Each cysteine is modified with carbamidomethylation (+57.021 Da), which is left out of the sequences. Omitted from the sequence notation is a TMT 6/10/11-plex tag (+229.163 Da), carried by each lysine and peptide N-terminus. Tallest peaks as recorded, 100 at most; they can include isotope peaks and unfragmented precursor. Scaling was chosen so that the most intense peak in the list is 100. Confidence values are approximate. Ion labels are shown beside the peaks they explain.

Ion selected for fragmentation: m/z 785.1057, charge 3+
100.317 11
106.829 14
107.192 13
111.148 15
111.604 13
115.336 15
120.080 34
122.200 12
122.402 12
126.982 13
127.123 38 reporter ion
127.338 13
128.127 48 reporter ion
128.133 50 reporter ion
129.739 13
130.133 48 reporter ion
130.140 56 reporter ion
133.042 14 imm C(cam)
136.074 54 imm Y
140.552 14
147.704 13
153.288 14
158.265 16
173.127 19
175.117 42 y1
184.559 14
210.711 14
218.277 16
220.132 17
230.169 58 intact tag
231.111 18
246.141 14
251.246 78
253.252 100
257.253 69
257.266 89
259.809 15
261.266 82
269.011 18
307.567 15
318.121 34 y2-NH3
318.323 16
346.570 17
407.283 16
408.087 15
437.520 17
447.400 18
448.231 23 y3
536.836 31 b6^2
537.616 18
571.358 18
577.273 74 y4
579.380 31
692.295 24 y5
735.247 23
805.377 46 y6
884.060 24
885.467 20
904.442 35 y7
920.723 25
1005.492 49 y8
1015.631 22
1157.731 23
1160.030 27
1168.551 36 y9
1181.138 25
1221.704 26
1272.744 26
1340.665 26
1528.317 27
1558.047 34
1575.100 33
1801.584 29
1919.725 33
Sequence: KLSLDGLYTVLDELCR
Confidence: 99%
PTMs: only the fixed ones
Formula: C99[13C]8H179N23[15N]2O31S
Monoisotopic mass: 2352.3129 Da
Mass error: -7.5 ppm
Share of listed intensity explained: 35%

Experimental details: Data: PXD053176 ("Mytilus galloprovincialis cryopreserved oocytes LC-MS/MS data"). The specimen is from Mytilus galloprovincialis. Recorded for this sample: material: oocytes; multiplexed conditions: seawater control, DMSO 1.5 M, ethylene glycol 1.5 M, each cryoprotectant with flash freezing or monitored slow freezing; fraction: 7. Cleavage enzyme: trypsin. Spectra from LTQ Orbitrap Elite.